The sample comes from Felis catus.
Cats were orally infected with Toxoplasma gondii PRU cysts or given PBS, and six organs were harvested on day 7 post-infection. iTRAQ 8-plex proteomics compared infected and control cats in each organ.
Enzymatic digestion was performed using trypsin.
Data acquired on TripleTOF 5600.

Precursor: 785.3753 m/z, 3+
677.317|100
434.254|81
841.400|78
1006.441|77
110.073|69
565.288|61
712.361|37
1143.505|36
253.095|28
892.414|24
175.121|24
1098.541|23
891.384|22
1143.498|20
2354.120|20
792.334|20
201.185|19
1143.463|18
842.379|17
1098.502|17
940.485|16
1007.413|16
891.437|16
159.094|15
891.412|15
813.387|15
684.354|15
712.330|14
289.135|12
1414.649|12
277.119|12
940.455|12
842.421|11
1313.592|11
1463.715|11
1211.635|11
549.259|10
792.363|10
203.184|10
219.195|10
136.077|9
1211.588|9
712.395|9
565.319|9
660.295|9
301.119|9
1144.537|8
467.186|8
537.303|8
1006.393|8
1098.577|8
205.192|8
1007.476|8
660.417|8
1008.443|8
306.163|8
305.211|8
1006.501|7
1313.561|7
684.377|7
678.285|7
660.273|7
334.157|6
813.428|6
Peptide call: [iTRAQ8plex]-EMFEVTGLHDVDQGWMR (very strong, 99%)
Precursor mass error: -4.1 ppm | Backbone bonds with an ion: 15 of 16 | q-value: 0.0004
What each peak is:
| m/z | ion |
|---|---|
| 110.073 | imm(H) |
| 159.094 | imm(W) |
| 175.121 | y1 |
| 253.095 | internal HD |
| 277.119 | internal FE |
| 289.135 | y2-NH3 |
| 305.211 | whole tag |
| 306.163 | y2 |
| 434.254 | b1 |
| 467.186 | internal HDVD |
| 537.303 | a2 |
| 549.259 | y4 |
| 565.288 | b2 |
| 660.295 | y5-NH3 |
| 677.317 | y5 |
| 684.377 | a3 |
| 712.361 | b3 |
| 792.334 | y6 |
| 841.400 | b4 |
| 891.412 | y7 |
| 940.485 | b5 |
| 1006.441 | y8 |
| 1098.541 | b7 |
| 1143.498 | y9 |
| 1211.635 | b8 |
| 1313.592 | y11 |
| 1414.649 | y12 |
| 1463.715 | b10 |
| 2354.120 | prec |